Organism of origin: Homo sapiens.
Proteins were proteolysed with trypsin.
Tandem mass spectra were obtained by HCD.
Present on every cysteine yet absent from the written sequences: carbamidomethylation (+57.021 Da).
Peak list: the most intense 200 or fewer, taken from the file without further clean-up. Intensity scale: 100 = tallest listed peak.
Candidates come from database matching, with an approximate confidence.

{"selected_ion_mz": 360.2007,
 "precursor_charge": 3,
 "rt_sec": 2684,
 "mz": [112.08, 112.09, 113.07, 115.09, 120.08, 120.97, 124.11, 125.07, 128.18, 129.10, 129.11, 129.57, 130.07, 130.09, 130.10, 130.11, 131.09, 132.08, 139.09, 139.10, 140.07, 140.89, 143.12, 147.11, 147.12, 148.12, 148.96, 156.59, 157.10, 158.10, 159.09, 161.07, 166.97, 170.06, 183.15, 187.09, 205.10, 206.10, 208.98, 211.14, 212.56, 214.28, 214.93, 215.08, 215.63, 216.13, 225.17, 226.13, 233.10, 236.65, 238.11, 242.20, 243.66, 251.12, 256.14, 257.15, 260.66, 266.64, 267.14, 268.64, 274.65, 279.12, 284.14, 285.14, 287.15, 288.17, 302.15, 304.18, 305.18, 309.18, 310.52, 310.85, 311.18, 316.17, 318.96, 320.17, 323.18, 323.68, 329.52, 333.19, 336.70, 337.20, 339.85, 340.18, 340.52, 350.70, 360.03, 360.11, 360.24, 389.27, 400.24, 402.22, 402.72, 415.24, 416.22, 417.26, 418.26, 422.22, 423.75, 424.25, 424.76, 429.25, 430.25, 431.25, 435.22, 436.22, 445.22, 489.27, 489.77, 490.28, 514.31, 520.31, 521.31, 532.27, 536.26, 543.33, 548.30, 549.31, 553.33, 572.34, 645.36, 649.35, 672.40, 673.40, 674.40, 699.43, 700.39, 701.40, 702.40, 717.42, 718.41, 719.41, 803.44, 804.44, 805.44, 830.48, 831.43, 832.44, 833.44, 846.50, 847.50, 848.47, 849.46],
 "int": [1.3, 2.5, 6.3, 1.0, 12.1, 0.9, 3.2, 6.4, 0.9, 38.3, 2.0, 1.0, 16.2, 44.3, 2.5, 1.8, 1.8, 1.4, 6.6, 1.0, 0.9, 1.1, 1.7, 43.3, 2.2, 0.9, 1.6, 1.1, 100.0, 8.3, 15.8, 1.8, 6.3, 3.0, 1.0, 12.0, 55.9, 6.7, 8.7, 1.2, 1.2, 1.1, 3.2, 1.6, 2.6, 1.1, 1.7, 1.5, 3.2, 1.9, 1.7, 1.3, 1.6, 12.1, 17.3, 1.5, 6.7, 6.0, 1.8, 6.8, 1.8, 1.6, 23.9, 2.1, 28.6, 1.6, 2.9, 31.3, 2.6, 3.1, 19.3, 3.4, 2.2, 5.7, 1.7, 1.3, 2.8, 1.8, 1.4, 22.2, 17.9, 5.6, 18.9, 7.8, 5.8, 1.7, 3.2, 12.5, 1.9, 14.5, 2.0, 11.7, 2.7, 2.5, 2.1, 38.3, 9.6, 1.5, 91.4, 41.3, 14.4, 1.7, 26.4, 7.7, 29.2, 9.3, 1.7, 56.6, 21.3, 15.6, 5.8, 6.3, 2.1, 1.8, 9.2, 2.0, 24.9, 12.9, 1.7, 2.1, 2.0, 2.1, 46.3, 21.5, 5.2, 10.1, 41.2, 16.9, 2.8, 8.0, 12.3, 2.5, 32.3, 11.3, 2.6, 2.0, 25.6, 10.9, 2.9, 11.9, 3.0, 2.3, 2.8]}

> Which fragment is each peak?
147.11: y1+ +K
333.19: y2+ +W
430.25: y3+ +P
215.63: y3++
543.33: y4+ +I
699.43: y5+ +R
846.50: y6+ +F
423.75: y6++
489.27: y7++ +M
233.10: b2+ +TM
536.26: b4+ +FR
268.64: b4++
649.35: b5+ +I
129.10: y1-H2O+
130.09: y1-NH3+
316.17: y2-NH3+
415.24: y6-NH3++
215.08: b2-H2O+
205.10: a2+
417.26: int(FRI)
435.22: int(MFR)
514.31: int(FRIP)
548.30: int(MFRI)
112.09: Imm-R-NH3
120.08: Imm-F
159.09: Imm-W
131.09: y1-NH3+ 13C
148.12: y1+ 13C
216.13: y3++ 13C
418.26: int(FRI) 13C
424.25: y6++ 13C
424.76: y6++ 13C2
431.25: y3+ 13C
436.22: int(MFR) 13C
489.77: y7++ 13C
490.28: y7++ 13C2
549.31: int(MFRI) 13C
847.50: y6+ 13C

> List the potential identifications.
1. TMFRIPWK: confident